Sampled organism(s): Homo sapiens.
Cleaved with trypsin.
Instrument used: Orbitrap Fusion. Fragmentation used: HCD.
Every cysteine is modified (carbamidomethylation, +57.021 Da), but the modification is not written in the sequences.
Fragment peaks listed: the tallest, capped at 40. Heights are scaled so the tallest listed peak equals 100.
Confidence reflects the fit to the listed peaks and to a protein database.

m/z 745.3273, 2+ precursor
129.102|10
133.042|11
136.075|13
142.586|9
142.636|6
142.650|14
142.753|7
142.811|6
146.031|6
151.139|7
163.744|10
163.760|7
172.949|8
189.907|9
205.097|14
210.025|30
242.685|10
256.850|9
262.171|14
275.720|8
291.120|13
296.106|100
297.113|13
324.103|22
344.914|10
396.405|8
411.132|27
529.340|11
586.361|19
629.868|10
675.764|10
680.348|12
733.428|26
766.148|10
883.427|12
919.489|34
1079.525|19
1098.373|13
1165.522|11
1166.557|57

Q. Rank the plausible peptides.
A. CYSCGEFGHIQK[Label:2H(4)] (very strong, 99%)

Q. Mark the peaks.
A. 133.042 = a1 | 136.075 = Imm-Y | 151.139 = y1 | 205.097 = internal FG | 262.171 = y2-NH3 | 296.106 = a2 | 324.103 = b2 | 411.132 = b3 | 529.340 = y4 | 586.361 = y5 | 733.428 = y6 | 919.489 = y8 | 1079.525 = y9 | 1098.373 = b9 | 1166.557 = y10

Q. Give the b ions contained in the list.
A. b2, b3 and b9.